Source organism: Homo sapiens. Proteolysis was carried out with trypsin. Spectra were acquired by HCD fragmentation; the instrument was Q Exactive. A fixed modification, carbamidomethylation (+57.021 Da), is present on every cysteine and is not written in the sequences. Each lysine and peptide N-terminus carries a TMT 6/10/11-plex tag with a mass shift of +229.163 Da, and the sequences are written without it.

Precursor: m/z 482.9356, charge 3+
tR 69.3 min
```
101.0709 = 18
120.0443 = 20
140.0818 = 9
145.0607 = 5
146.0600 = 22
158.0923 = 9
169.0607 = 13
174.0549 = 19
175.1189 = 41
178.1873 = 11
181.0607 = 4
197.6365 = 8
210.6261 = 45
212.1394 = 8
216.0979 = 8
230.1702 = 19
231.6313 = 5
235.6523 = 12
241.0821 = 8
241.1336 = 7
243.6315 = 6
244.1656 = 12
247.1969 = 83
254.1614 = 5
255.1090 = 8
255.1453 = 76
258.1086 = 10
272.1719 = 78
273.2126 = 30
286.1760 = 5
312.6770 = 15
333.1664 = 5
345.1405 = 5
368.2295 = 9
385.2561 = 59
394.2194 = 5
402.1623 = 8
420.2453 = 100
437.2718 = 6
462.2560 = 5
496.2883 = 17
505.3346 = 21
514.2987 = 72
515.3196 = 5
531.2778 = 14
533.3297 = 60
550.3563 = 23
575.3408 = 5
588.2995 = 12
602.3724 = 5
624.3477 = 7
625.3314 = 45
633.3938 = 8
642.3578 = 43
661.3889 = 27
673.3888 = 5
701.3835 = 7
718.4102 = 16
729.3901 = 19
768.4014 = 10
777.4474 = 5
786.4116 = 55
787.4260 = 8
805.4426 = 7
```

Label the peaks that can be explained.
175.1189 -> y1 +R, 272.1719 -> y2 +P, 385.2561 -> y3 +L, 514.2987 -> y4 +E, 642.3578 -> y5 +Q, 729.3901 -> y6 +S, 786.4116 -> y7 +G, 420.2453 -> b1 +W(kyn), 533.3297 -> b2 +L, 661.3889 -> b3 +Q, 718.4102 -> b4 +G, 805.4426 -> b5 +S, 158.0923 -> y1-NH3, 254.1614 -> y2-H2O, 255.1453 -> y2-NH3, 368.2295 -> y3-NH3, 496.2883 -> y4-H2O, 624.3477 -> y5-H2O, 625.3314 -> y5-NH3, 312.6770 -> y5-H2O^2, 768.4014 -> y7-H2O, 515.3196 -> b2-H2O, 701.3835 -> b4-NH3, 787.4260 -> b5-H2O, 505.3346 -> a2, 633.3938 -> a3, 777.4474 -> a5, 145.0607 -> internal GS, 216.0979 -> internal SQ, 258.1086 -> internal QE, 345.1405 -> internal SQE, 402.1623 -> internal GSQE, 101.0709 -> Imm-Q, 230.1702 -> tag ion

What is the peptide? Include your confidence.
{"W(kyn)LQGSQELPR": 0.90}